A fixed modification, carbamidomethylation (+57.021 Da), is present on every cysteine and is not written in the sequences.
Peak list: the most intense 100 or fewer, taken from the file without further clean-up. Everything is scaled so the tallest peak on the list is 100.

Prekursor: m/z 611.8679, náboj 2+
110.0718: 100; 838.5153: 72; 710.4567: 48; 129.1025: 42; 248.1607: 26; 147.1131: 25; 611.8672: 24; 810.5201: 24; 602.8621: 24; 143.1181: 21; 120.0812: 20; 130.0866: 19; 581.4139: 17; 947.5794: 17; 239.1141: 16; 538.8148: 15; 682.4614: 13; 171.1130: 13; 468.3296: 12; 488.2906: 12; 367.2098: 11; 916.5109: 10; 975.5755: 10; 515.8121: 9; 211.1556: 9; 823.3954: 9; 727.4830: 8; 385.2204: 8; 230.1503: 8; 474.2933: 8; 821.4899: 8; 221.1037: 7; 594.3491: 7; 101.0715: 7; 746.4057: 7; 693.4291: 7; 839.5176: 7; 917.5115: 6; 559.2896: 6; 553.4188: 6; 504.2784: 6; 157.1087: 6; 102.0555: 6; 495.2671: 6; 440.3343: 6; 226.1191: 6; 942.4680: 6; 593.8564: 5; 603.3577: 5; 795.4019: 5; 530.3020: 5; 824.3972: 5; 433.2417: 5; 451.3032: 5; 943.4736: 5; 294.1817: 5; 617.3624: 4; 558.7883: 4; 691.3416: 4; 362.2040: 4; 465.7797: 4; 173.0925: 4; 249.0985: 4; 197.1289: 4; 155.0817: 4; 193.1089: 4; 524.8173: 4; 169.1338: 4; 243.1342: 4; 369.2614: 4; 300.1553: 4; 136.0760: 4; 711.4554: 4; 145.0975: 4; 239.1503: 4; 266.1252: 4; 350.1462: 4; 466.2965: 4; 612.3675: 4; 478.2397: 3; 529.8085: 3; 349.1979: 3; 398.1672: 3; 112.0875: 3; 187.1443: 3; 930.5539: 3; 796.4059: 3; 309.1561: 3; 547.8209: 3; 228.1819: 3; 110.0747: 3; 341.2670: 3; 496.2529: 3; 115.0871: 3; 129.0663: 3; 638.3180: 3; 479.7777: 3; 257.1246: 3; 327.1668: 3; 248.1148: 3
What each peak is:
| m/z | ion |
|---|---|
| 147.1131 | y1 +K |
| 248.1607 | y2 +T |
| 385.2204 | y3 +H |
| 369.2614 | b3 +RVL |
| 468.3296 | b4 +V |
| 581.4139 | b5 +L |
| 710.4567 | b6 +E |
| 838.5153 | b7 +Q |
| 975.5755 | b8 +H |
| 488.2906 | b8^2+ |
| 538.8148 | b9^2+ +T |
| 129.1025 | y1-18 |
| 130.0866 | y1-17 |
| 230.1503 | y2-18 |
| 367.2098 | y3-18 |
| 495.2671 | y4-18 |
| 496.2529 | y4-17 |
| 524.8173 | y9-18^2+ |
| 239.1503 | b2-17 |
| 451.3032 | b4-17 |
| 693.4291 | b6-17 |
| 821.4899 | b7-17 |
| 479.7777 | b8-17^2+ |
| 529.8085 | b9-18^2+ |
| 530.3020 | b9-17^2+ |
| 228.1819 | a2 |
| 341.2670 | a3 |
| 440.3343 | a4 |
| 553.4188 | a5 |
| 682.4614 | a6 |
| 810.5201 | a7 |
| 947.5794 | a8 |
| 602.8621 | precursor-18^2+ |
| 611.8672 | precursor^2+ |
| 221.1037 | internal-HT-18 |
| 239.1141 | internal-HT |
| 243.1342 | internal-LE |
| 266.1252 | internal-QH |
| 101.0715 | immonium Q |
| 102.0555 | immonium E |
| 110.0718 | immonium H |
| 112.0875 | immonium R-17 |
| 612.3675 | precursor^2+ iso1 |
| 711.4554 | b6 iso1 |
| 839.5176 | b7 iso1 |
First choice: RVLVLEQHTK (99%)
Bonds covered: 7 of 9 | Protein: All-trans-retinol 13,14-reductase (Retsat, Q64FW2) | Location: 91-100 | Precursor neutral mass: 1221.721 Da | Order not fixed by the main ion series: R1-L3

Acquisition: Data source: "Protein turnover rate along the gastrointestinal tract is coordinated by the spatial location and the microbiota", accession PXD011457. Derived from Mus musculus. Sample conditions: fraction: SAX fraction pH 11. Proteins were cut into peptides with trypsin. These are HCD spectra.